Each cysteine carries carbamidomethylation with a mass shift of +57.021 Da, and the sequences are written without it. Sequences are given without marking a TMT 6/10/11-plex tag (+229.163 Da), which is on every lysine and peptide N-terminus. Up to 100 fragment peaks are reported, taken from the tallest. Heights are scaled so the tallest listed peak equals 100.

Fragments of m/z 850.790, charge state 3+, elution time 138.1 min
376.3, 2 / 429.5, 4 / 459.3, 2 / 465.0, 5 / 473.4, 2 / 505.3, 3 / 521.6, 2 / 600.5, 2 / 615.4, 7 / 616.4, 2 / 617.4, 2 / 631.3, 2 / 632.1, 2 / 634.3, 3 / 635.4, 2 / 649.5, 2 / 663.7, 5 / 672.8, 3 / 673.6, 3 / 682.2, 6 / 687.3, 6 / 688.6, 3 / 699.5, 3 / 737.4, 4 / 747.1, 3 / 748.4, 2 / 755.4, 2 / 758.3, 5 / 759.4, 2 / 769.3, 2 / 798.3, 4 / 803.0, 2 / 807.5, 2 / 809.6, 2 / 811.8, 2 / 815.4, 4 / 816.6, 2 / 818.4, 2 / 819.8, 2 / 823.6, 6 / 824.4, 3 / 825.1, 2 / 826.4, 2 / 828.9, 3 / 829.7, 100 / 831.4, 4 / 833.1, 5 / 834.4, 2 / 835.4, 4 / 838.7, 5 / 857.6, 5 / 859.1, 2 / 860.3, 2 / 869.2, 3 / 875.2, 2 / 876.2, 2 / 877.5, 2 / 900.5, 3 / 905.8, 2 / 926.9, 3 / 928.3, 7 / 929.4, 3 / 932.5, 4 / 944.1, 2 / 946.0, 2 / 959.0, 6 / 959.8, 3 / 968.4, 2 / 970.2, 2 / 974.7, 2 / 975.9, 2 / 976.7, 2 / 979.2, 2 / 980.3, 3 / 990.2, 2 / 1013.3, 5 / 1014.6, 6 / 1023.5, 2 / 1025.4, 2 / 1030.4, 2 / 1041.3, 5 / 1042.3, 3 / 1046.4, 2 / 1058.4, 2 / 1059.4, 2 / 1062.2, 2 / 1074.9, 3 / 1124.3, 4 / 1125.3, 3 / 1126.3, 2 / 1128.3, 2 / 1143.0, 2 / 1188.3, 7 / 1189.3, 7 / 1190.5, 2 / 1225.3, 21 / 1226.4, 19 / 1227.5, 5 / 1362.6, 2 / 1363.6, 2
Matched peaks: {"687.3": "b4", "758.3": "b5", "759.4": "b5 isotope", "798.3": "y7", "928.3": "b7", "929.4": "b7 isotope", "1041.3": "b8", "1042.3": "b8 isotope", "1225.3": "y12", "1226.4": "y12 isotope", "1362.6": "y13"}
Likeliest peptide: NDLDAVALM[+15.9949]HPDGSAVVVVLNR (very high)
Theoretical neutral mass: 2549.3475 Da
Matched intensity: 18%
Bond coverage: 7 of 21
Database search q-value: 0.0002
Protein match: Lysosomal acid glucosylceramidase (GBA1, P04062)
Residues: 481-502
Protein's organism: Homo sapiens
Residues the ladder does not order: N1-D4, V6-A7, P11-A15, V16-R22

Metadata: The sample was sourced from Homo sapiens. The sample: run type: fraction series; material: hiPSC-derived pancreatic endocrine cells and adult pancreatic islets (mixed in TMT pool); extract: basic pH reversed-phase peptide fraction. The sample was digested using trypsin. Spectra were acquired by CID fragmentation; the instrument was Orbitrap Fusion. Expect fragment mass errors of up to 0.5 m/z.